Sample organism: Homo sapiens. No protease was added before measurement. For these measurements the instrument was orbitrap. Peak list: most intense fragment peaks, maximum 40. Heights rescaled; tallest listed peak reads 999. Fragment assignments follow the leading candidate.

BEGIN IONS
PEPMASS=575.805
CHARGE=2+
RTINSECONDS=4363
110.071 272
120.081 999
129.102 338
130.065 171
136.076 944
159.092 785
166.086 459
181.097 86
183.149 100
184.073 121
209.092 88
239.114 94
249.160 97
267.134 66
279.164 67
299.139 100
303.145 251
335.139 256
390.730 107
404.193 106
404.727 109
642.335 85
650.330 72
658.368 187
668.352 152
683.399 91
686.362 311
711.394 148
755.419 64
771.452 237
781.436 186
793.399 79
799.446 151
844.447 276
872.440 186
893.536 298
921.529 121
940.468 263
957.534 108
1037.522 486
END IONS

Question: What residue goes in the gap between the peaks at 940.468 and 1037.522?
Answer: The residue mass of proline (P) is 97.053, which matches the gap of 97.054.

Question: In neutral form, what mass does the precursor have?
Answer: 1149.595 Da, found by subtracting 1.00728 from the m/z and multiplying the difference by 2.

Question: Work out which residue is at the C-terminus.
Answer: Phenylalanine [F].

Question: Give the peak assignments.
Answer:
  120.081 imm. F
  159.092 imm. W
  1037.522 y8
  166.086 y1
  686.362 PFRSPT internal
  940.468 y7
  771.452 a7
  781.436 b7-H2O
  799.446 b7
  183.149 a2
  793.399 y6

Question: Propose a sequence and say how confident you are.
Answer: IPFRSPTWF
Posterior probability: 0.99

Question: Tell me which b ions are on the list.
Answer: b7.

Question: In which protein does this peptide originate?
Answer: General transcription factor II-I (GTF2I, P78347), residues 616 to 624.

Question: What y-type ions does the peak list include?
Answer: y1, y6, y7 and y8.

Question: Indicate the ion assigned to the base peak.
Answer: It is imm. F at m/z 120.081: the immonium ion of phenylalanine.